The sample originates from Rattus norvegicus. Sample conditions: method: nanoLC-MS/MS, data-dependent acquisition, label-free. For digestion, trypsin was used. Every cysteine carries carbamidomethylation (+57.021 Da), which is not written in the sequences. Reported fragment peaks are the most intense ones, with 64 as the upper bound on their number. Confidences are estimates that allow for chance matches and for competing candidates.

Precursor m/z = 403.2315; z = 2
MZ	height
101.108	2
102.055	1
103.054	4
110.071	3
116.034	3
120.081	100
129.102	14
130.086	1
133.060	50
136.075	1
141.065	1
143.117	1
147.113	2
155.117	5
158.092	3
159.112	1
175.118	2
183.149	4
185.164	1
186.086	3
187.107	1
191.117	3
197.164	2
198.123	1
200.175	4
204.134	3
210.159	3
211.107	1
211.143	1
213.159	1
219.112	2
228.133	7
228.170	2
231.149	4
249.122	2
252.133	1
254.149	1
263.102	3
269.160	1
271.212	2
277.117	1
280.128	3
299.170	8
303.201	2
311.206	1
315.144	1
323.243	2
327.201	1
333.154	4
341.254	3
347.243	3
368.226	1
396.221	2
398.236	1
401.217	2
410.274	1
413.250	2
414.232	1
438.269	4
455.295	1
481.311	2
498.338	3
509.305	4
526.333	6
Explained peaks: y1 = 133.06; y2 = 280.13; b2 = 228.17; b3 = 341.25; b4 = 455.30; b5 = 526.33; y1-NH3 = 116.03; y2-NH3 = 263.10; y3-H2O = 333.15; b2-H2O = 210.16; b2-NH3 = 211.14; b3-H2O = 323.24; b4-NH3 = 438.27; b5-NH3 = 509.31; a1 = 101.11; a2 = 200.18; a5 = 498.34; NA-CO internal = 158.09; VI-CO internal = 185.16; NA internal = 186.09; AF-CO internal = 191.12; VI internal = 213.16; AF internal = 219.11; IN internal = 228.13; INA internal = 299.17; VIN internal = 327.20; VINA internal = 398.24; immonium F = 120.08
Possible sequences:
1) KVINAFN: fairly confident
Modifications: none; Theoretical neutral mass: 804.4494 Da; Precursor error: -1.2 ppm; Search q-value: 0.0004; Neutral mass: 804.448 Da; Termini: one end was not made by the enzyme; Order taken from the database: K1-V2